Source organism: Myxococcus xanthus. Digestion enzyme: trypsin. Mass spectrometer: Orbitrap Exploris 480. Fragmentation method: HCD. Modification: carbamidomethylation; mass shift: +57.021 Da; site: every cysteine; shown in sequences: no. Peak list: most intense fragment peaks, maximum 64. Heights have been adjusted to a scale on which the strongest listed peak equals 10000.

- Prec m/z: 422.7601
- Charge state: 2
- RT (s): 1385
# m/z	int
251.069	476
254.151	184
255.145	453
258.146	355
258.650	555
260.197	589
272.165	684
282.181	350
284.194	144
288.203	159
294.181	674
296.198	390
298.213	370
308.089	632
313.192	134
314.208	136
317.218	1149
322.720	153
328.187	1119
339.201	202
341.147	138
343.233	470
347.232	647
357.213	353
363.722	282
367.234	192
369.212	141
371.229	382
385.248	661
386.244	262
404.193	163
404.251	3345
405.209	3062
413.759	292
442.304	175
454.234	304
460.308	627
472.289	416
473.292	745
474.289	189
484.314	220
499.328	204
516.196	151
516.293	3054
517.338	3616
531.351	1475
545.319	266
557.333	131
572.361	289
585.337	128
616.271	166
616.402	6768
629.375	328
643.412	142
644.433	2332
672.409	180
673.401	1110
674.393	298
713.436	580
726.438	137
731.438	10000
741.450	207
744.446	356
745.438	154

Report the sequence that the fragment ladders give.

At charge 2+, a precursor m/z of 422.7601 gives a neutral mass of 843.506 Da.

Reading from the C-terminal end, the y series starts at water plus a proton (19.018):
y2 260.197: +241.179 = a gap that could be K + L/I
y3 317.218: +57.021 = G
y4 404.251: +87.033 = S
y5 517.338: +113.087 = L/I
y6 616.402: +99.064 = V
y7 731.438: +115.036 = D
How far from the last y ion to MH+? 113.07 = L/I

So far the sequence reads LDVLSG<gap 241.179>, with masses in place of the unread parts. Any L could be I.

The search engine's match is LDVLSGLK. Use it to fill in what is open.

LK weighs 241.179, for the gap of 241.179.
The peptide's calculated mass is 843.507 Da.

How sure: 99%
Peak assignments:
mz,ion
260.197,y2
317.218,y3
404.251,y4
517.338,y5
616.402,y6
731.438,y7
328.187,b3
386.244,y4-H2O
499.328,y5-H2O
357.213,y7-H2O++
413.759,parent-H2O++
258.146,int LSG
371.229,int LSGL